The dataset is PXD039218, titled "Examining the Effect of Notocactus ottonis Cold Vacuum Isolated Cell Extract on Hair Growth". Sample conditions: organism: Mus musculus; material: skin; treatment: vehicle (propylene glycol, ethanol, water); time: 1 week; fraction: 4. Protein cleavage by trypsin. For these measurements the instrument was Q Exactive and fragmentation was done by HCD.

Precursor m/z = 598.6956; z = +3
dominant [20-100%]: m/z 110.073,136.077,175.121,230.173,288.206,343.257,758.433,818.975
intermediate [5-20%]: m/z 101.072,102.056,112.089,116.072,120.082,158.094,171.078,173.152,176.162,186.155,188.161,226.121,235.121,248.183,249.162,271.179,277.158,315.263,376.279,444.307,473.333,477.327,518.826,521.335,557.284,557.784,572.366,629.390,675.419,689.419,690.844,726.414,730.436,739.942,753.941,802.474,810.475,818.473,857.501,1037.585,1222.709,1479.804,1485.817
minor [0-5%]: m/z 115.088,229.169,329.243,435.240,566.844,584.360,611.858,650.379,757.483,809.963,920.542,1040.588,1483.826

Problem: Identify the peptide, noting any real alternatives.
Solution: (tmt)-LTQGEVYK(tmt)ELR
Estimated probability: 0.99

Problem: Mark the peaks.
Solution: 101.072 (imm(Q)) | 102.056 (imm(E)) | 112.089 (imm(R-NH3)) | 136.077 (imm(Y)) | 158.094 (y1-NH3) | 175.121 (y1) | 230.173 (tag ion) | 271.179 (y2-NH3) | 288.206 (y2) | 315.263 (a1) | 343.257 (b1) | 444.307 (b2) | 518.826 (y6++) | 521.335 (int YK(tmt)) | 572.366 (b3) | 611.858 (y8++) | 629.390 (b4) | 650.379 (int YK(tmt)E) | 689.419 (b8++) | 726.414 (y10++) | 730.436 (a5) | 753.941 (b9++) | 757.483 (y4-NH3) | 758.433 (b5) | 810.475 (b10++) | 857.501 (b6) | 920.542 (y5-NH3) | 1222.709 (y8)